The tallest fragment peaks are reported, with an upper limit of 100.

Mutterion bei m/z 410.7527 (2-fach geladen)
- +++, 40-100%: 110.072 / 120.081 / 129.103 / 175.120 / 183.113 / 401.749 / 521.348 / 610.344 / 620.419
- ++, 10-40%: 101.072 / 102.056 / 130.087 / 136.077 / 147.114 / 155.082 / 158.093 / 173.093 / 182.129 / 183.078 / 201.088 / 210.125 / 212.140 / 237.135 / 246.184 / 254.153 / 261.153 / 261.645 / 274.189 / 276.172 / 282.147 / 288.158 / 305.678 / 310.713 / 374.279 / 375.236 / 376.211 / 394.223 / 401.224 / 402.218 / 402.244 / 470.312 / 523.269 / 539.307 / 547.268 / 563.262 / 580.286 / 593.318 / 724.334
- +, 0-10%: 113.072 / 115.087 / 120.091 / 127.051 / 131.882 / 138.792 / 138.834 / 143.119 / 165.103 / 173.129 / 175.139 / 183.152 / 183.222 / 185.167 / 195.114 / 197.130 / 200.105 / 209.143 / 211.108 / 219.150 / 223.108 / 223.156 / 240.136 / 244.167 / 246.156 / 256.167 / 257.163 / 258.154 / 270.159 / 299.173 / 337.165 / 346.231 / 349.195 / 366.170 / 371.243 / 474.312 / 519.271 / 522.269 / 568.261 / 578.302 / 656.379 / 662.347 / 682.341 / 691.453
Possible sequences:
- EAVFKVK 99%
Calculated mass: 819.4854 Da | Error: +6.6 ppm | Share of listed intensity explained: 37% | Cleavages seen: 6 of 6 | From protein: DGC domain (DEACI_1463, A0A8S0WG19) | Residues the ladder does not order: none
Peak identities: a1 = 102.056; immonium F = 120.081; y1-H2O = 129.103; y1-NH3 = 130.087; y1 = 147.114; a2 = 173.093; b2-H2O = 183.078; b2 = 201.088; y2 = 246.184; b3-H2O = 282.147; y5 2+ = 310.713; y6 2+ = 346.231; y3 = 374.279; precursor-H2O 2+ = 401.749; precursor-NH3 2+ = 402.244; internal VFKV = 474.312; y4 = 521.348; y5 = 620.419; b6-H2O = 656.379; y6 = 691.453

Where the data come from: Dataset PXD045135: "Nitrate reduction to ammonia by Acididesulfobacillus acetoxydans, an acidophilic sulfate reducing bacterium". Organism(s): Acididesulfobacillus acetoxydans. Sample details: strain: DSM 29876; material: cells; medium: anoxic basal medium with glycerol and yeast extract; time: mid-exponential phase; treatment: nitrate as electron acceptor (20 mM nitrate). Enzyme: trypsin. Acquisition details: instrument Orbitrap Exploris 480, fragmentation HCD.